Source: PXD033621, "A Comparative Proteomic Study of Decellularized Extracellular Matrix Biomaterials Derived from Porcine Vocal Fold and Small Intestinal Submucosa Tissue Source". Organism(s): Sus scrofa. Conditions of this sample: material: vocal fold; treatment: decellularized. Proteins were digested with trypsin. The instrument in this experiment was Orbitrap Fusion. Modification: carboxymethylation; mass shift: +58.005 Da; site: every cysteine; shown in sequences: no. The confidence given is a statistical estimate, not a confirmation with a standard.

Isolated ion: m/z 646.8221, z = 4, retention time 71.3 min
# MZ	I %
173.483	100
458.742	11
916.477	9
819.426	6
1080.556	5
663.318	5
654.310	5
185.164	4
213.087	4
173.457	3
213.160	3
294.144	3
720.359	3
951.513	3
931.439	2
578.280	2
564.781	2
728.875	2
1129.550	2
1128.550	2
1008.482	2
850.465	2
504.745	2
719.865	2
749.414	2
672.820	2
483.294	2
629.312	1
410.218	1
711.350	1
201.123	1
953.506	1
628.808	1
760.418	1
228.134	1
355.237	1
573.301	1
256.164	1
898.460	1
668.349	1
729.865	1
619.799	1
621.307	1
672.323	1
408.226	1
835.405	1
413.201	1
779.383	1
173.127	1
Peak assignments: 819.426 [y7]; 410.218 [y7++]; 916.477 [y8 +P]; 458.742 [y8++]; 1128.550 [y10 +PD]; 564.781 [y10++]; 779.383 [b7]; 294.144 [b8+++ +T]; 1008.482 [b9 +Q]; 504.745 [b9++]; 578.280 [b10++ +F]; 628.808 [b11++ +T]; 672.323 [b12++ +S]; 728.875 [b13++ +L]; 201.123 [y2-NH3]; 898.460 [y8-H2O]; 619.799 [b11-H2O++]; 663.318 [b12-H2O++]; 719.865 [b13-H2O++]; 720.359 [b13-NH3++]; 413.201 [internal-SLPD]; 629.312 [b11++ 13C]; 672.820 [b12++ 13C]; 1129.550 [y10 13C]
Call: KGHAEQQTQFTSLPDPPDIEFAK (0.90)
Matched intensity: 30%
Bonds covered: 9 of 22
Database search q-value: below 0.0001
Observed mass: 2583.259 Da
Residues the ladder does not order: K1-Q7, P14-D15, P17-K23